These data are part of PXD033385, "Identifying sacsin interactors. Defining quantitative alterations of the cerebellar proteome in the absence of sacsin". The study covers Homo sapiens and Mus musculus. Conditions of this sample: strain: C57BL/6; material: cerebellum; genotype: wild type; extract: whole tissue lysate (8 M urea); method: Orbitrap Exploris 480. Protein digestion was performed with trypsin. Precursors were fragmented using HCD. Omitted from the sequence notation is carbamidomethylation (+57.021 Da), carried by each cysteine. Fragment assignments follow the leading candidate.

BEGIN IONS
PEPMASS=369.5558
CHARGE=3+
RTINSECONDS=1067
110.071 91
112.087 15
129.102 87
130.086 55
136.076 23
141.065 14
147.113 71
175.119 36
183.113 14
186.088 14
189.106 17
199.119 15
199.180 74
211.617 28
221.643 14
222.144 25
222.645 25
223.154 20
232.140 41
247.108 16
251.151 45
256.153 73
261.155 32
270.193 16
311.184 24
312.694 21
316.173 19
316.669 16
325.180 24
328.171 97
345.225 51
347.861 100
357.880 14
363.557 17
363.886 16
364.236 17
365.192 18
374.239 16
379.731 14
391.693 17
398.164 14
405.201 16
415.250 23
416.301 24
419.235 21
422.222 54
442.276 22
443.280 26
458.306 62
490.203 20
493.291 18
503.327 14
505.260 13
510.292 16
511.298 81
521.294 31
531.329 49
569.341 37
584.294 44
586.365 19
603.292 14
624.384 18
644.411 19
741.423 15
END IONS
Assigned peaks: 110.071 = H immonium, 112.087 = R-NH3 immonium, 175.119 = y1+, 211.617 = b3++, 232.140 = y2+, 261.155 = b4++, 316.173 = b5-H2O++, 316.669 = b5-NH3++, 325.180 = b5++, 345.225 = y3+, 363.557 = precursor-H2O+++, 363.886 = precursor-NH3+++, 365.192 = int HVQ, 405.201 = b3-NH3+, 422.222 = b3+, 458.306 = y4+, 521.294 = b4+, 569.341 = y5-NH3+, 586.365 = y5+
Peptide: QRHVQLLGR, very high
Mods: none
Molecular formula: C47H83N19O12
Calculated monoisotopic mass: 1105.6469 Da
Matched intensity: 31%
Cleavages seen: 6 of 8
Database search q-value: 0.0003
Neutral mass: 1105.646 Da
Residues whose order the peaks leave open: Q1-H3